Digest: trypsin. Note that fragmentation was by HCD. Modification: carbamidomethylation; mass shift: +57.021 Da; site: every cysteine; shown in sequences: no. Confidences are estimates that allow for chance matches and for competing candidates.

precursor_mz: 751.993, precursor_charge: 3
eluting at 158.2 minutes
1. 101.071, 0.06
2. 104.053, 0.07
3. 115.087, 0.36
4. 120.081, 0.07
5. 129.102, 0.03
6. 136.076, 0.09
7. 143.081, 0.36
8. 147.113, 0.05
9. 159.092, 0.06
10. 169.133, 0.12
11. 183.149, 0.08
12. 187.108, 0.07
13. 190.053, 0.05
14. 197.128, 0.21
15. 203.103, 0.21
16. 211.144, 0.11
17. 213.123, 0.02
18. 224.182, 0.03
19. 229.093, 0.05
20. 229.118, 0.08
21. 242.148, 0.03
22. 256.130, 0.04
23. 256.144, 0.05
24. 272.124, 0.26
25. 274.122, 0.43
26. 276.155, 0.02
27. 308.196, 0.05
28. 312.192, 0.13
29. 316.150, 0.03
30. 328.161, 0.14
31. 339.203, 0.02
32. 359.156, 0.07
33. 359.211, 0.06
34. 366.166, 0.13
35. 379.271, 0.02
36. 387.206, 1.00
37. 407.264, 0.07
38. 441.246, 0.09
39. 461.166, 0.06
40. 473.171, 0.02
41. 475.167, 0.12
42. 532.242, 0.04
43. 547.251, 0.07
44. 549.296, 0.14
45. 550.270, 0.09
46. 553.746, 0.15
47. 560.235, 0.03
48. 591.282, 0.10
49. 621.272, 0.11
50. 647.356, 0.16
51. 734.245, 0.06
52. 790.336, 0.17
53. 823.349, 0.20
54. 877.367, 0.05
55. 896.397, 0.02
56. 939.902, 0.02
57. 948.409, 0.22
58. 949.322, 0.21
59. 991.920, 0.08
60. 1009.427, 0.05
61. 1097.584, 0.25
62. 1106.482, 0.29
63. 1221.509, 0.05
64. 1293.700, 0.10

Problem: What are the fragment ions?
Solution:
mz,ion
147.113,y1
276.155,y2
203.103,y3^2+
621.272,y5
823.349,y7
1009.427,y8
1106.482,y9
553.746,y9^2+
1221.509,y10
948.409,y16^2+
991.920,y17^2+
143.081,b1
272.124,b2
359.156,b3
129.102,y1-H2O
939.902,y16-NH3^2+
115.087,a1
256.130,int PGT
475.167,int TDEE
547.251,int PGTYQ
101.071,immonium Q
104.053,immonium M
136.076,immonium Y
159.092,immonium W

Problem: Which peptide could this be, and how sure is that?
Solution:
1) [Carbamyl]-VESPGTYQQDPWAMTDEEK - 99%

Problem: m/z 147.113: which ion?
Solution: Peak at m/z 147.113, assigned y1: the last residue (K), charge 1+.